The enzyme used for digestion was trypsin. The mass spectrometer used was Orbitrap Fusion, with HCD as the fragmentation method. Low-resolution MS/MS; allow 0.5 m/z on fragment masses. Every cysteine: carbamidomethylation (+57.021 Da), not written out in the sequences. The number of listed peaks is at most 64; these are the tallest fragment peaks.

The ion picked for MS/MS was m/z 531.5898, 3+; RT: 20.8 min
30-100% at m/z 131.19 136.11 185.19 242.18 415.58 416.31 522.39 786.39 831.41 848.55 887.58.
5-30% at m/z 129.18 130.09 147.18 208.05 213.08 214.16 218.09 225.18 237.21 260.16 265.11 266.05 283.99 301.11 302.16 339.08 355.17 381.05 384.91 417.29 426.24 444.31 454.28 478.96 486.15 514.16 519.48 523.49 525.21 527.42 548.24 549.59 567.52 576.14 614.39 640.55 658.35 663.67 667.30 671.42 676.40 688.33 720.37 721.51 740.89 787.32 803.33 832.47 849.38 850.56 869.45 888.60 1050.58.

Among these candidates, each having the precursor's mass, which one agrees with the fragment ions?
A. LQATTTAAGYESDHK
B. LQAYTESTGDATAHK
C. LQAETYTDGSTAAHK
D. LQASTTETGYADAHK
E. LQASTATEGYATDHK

Best fit: C
Matched b and y ions by option: 6 for A, 9 for B, 15 for C, 8 for D and 5 for E.

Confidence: 99%
Assigned peaks: 136.11 -> immonium Y, 147.18 -> y1, 225.18 -> b2-NH3, 242.18 -> b2, 355.17 -> y3, 384.91 -> y8-H2O++ or y11+++, 426.24 -> y4, 444.31 -> y9++, 527.42 -> y5, 614.39 -> y6, 671.42 -> y7, 676.40 -> y13++, 688.33 -> b6-H2O, 786.39 -> y8, 787.32 -> y8 iso1, 869.45 -> y9-H2O, 887.58 -> y9, 888.60 -> y9 iso1, 1050.58 -> y10